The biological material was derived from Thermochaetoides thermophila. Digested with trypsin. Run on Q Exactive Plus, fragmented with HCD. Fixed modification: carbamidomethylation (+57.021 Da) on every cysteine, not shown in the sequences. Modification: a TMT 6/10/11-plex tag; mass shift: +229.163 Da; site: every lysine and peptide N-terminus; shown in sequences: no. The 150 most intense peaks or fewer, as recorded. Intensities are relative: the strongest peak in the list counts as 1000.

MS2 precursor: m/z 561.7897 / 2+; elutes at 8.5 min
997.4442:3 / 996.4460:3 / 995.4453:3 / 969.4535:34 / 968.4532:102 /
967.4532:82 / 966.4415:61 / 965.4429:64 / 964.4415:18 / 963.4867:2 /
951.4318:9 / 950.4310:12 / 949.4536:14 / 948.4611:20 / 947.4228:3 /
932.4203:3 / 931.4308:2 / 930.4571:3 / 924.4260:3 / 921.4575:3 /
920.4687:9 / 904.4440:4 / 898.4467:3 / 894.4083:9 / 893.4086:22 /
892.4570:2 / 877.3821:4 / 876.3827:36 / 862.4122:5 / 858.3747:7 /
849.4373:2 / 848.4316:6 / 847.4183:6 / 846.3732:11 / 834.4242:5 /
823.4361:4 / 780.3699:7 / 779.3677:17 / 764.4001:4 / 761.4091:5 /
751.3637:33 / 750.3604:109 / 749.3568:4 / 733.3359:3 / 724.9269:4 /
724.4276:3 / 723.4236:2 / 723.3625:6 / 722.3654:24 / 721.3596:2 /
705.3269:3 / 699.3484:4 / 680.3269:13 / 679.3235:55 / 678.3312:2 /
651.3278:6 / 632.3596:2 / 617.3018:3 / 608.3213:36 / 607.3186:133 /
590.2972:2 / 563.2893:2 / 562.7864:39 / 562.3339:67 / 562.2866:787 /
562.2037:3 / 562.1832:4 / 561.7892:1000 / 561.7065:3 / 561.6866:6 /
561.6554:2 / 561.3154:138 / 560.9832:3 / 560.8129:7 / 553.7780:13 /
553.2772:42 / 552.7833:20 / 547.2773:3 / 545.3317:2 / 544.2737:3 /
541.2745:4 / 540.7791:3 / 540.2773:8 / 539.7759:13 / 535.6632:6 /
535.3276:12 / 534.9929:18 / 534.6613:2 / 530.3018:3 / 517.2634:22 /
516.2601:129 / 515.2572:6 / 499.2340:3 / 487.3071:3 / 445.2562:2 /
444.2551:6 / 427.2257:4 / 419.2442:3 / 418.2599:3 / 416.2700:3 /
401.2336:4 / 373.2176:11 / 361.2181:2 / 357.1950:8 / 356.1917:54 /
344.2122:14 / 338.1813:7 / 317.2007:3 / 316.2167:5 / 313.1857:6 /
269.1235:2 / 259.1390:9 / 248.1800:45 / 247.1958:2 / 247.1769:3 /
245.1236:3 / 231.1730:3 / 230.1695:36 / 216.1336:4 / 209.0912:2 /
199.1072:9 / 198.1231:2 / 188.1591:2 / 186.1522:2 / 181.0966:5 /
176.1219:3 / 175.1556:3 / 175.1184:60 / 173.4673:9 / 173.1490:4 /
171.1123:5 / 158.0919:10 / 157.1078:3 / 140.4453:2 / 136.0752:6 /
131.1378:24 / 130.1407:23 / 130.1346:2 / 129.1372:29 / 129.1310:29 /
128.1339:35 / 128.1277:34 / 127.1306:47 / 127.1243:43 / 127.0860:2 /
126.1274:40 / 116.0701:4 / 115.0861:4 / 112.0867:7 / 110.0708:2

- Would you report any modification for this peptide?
  No modifications to list.

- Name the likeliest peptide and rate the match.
  NGDYAPTR
Probability correct: 0.99

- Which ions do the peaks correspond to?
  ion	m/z
imm R-NH3	112.0867
tag reporter	126.1274
tag reporter	127.1243
tag reporter	127.1306
tag reporter	128.1277
tag reporter	128.1339
tag reporter	129.1310
tag reporter	129.1372
tag reporter	130.1346
tag reporter	130.1407
tag reporter	131.1378
imm Y	136.0752
y1-H2O+	157.1078
y1-NH3+	158.0919
internal-PT-CO	171.1123
y1+	175.1184
y1+ 13C	176.1219
internal-PT-H2O	181.0966
internal-PT	199.1072
whole tag	230.1695
whole tag 13C	231.1730
y2-NH3+	259.1390
a1+	316.2167
b1+	344.2122
y3-NH3+	356.1917
y3-NH3+ 13C	357.1950
y3+	373.2176
b2+	401.2336
y4-NH3+	427.2257
y4+	444.2551
y4+ 13C	445.2562
b3-NH3+	499.2340
b3+	516.2601
b3+ 13C	517.2634
precursor-H2O++	552.7833
precursor-NH3++	553.2772
precursor-NH3++ 13C	553.7780
precursor++	561.7892
precursor++ 13C	562.2866
precursor++ 13C2	562.7864
precursor++ 13C3	563.2893
y5-NH3+	590.2972
y5+	607.3186
y5+ 13C	608.3213
a4+	651.3278
b4+	679.3235
b4+ 13C	680.3269
a5+	722.3654
a5+ 13C	723.3625
b5-NH3+	733.3359
b5+	750.3604
b5+ 13C	751.3637
y7+	779.3677
y7+ 13C	780.3699
b6+	847.4183
a7+	920.4687
b7-H2O+	930.4571
b7-NH3+	931.4308
b7+	948.4611